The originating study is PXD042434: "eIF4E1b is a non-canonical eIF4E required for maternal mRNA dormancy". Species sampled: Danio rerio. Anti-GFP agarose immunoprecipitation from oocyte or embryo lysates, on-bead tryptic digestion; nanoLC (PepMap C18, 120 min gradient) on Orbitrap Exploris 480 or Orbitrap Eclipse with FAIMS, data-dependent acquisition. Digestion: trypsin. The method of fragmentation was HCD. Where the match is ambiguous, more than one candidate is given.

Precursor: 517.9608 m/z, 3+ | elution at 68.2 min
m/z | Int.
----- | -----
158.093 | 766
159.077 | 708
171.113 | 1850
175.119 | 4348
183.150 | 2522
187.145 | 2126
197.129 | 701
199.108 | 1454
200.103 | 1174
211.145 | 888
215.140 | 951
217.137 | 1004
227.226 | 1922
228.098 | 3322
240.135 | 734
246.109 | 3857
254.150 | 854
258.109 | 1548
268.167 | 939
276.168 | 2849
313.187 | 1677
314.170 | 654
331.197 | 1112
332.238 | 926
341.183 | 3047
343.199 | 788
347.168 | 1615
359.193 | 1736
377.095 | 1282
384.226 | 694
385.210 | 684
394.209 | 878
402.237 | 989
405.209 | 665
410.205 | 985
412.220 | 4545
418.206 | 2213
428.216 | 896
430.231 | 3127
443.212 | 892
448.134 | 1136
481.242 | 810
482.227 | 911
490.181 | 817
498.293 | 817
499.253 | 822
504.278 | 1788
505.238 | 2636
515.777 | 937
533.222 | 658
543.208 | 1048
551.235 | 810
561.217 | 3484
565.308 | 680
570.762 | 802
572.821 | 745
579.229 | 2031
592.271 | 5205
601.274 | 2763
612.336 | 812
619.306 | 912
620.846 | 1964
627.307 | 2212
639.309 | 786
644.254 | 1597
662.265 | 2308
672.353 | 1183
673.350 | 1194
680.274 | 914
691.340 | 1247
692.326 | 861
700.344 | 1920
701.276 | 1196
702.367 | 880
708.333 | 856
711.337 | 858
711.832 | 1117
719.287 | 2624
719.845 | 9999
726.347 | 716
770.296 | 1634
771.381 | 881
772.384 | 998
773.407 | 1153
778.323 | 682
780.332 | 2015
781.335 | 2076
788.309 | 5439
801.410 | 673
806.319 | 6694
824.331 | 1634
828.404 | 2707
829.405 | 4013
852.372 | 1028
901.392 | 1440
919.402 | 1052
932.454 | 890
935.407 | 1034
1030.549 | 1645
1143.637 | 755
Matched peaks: y1-NH3 (158.093) | a2 (171.113) | y1 (175.119) | b2 (199.108) | y9 2+ (515.777) | y4 (565.308) | y11-NH3 2+ (612.336) | y11 2+ (620.846) | y5 (702.367) | y6 (773.407) | y9 (1030.549) | y10 (1143.637)
Candidates, best first:
* TPIPLGSLAHQVYR - fairly confident
Theoretical neutral mass: 1550.8569 Da; Intensity explained: 10%; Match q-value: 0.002; Protein: 3-hydroxyisobutyrate dehydrogenase (hibadha, Q6DC72); Neutral mass: 1550.861 Da; Stretches of unproven order: T1-P2, G6-L8, Q11-Y13